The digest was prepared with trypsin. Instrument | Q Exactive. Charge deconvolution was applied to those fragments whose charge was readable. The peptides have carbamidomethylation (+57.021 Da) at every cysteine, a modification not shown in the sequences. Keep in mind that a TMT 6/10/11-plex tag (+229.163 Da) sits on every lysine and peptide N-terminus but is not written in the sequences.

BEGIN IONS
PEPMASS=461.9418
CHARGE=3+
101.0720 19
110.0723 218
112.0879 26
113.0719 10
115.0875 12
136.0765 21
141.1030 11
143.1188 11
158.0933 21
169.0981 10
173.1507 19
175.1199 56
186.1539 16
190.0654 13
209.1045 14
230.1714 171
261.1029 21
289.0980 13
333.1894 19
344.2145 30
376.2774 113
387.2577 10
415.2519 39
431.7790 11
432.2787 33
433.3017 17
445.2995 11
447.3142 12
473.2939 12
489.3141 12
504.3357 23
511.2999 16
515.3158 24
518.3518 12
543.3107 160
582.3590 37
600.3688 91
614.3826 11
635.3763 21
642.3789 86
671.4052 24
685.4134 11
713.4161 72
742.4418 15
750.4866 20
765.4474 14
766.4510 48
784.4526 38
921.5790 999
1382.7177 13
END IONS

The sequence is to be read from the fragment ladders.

For the precursor at m/z 461.9418 in charge state 3+, the neutral mass is 1382.804 Da.

y series read C-terminus first; origin at water plus a proton (19.018):
y1 376.2774: +357.2596 = K(+229.16)
y3 600.3688: +224.0914 = a gap (could be H + S, in either order)
y4 671.4052: +71.0364 = A
y5 742.4418: +71.0366 = A
Delta (MH+ - last y): 641.37 = a gap, left open

Starting from a proton (1.007), the b series reads from the N-terminus:
b1 344.2145: +343.2072 = N with the terminal +229.16
b2 415.2519: +71.0374 = A
b3 543.3107: +128.0588 = Q
b4 642.3789: +99.0682 = V
b5 713.4161: +71.0372 = A
b6 784.4526: +71.0365 = A
From the final b ion to the whole peptide (MH+ minus water): 581.35 = a gap, left open

So far the sequence reads NAQVAA<gap 224.0914>K, with masses in place of the unread parts.

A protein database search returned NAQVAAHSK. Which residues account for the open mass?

- HS: calculated 224.091, observed 224.0914
The peptide's calculated mass is 1382.804 Da.

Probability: 0.99
Peaks accounted for:
101.0720,imm. Q
110.0723,imm. H
230.1714,cleaved tag
344.2145,b1
376.2774,y1
387.2577,a2
415.2519,b2
445.2995,y2-18
515.3158,a3
543.3107,b3
582.3590,y3-18
600.3688,y3
614.3826,a4
642.3789,b4
671.4052,y4
713.4161,b5
742.4418,y5
784.4526,b6